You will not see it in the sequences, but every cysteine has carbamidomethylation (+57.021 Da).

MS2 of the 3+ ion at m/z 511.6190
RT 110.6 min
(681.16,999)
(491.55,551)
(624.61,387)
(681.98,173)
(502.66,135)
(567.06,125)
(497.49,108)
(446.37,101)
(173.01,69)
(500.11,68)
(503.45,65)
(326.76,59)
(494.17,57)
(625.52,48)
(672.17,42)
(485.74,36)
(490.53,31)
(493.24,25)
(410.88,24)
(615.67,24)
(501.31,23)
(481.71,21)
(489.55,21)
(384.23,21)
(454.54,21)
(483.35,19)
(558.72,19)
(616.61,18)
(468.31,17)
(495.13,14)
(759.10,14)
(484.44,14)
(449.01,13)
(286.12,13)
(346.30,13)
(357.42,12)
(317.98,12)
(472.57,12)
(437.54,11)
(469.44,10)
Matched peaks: 446.37 y7^2; 502.66 y8^2 +I; 567.06 y9^2 +Q; 624.61 y10^2 +D; 681.16 y11^2 +L; 173.01 b1 +(carb)-E
Possible peptides:
1. (carb)-ELDQIAERFIKK (85%)
Theoretical neutral mass: 1531.8358 Da
Precursor error: -0.4 ppm
Intensity explained: 53%
Backbone bonds with an ion: 5 of 11
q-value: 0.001
Protein: Methionine aminopeptidase 1 (map, P19994)
Organism: Bacillus subtilis
Precursor neutral mass: 1531.835 Da

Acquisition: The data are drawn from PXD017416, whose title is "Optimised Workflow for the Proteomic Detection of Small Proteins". Sample: Bacillus subtilis subsp. subtilis str. 168. Sample conditions: strain: 168 trp+; material: cells; extract: Lys-C digest; method: LTQ Orbitrap Elite, CID. Fragmentation used: CID. Low-resolution MS/MS; allow 0.5 m/z on fragment masses.